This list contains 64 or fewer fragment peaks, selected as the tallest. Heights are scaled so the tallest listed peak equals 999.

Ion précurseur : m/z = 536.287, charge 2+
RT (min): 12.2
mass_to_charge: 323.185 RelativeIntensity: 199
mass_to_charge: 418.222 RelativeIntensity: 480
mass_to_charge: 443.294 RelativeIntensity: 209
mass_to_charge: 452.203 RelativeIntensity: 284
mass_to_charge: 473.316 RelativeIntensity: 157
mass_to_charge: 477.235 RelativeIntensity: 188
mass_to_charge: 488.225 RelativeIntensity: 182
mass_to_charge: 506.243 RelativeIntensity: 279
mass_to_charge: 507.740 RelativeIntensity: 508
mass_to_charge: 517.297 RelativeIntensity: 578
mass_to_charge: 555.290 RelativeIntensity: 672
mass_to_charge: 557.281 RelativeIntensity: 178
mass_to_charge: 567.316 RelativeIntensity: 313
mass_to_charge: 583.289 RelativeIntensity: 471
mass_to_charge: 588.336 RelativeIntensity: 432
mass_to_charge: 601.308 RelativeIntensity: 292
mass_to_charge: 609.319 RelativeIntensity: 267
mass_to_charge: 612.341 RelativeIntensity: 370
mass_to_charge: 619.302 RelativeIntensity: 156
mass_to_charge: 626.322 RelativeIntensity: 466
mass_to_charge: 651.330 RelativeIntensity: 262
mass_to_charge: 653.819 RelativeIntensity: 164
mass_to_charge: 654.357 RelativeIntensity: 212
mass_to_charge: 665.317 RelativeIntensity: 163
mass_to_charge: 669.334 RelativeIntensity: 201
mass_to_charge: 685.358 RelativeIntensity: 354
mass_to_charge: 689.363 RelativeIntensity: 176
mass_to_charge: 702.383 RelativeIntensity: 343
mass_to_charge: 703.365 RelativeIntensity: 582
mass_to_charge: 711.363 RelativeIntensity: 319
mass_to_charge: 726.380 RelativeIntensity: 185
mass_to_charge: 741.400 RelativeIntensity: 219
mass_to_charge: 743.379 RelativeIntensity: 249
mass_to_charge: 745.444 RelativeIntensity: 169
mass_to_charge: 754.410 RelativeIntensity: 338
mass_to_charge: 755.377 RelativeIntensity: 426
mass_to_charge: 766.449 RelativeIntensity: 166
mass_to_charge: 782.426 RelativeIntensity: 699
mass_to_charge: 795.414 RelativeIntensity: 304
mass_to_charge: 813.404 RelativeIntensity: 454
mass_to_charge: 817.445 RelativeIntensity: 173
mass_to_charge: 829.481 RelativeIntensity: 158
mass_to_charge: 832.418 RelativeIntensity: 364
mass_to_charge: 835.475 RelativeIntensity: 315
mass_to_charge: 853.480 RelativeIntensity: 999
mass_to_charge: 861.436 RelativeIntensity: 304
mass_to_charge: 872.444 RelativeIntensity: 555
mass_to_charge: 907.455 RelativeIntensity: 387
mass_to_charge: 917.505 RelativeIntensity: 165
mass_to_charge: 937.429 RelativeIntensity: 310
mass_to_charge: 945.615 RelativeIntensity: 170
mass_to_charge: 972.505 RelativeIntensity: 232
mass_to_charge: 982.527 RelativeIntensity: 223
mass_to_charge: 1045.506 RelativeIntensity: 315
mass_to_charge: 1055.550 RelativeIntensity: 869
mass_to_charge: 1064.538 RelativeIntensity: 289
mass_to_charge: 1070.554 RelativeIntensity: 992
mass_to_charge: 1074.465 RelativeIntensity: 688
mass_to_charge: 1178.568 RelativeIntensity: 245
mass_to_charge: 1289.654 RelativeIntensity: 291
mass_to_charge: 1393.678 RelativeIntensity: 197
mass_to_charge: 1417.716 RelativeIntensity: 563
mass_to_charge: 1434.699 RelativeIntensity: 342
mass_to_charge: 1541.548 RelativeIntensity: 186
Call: VQTPEVD[+57.0215]VK
Est. probability: 30%
Not ruled out: none
Observed mass: 1070.559 Da
What each peak is: 418.222: y3, 517.297: y4, 654.357: b6, 726.380: y6-17, 743.379: y6, 907.455: b8-18, 972.505: y8

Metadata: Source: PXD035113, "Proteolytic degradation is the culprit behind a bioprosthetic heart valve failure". Sample: Homo sapiens. Protease for the digest: trypsin. What were the spectra measured on? maXis.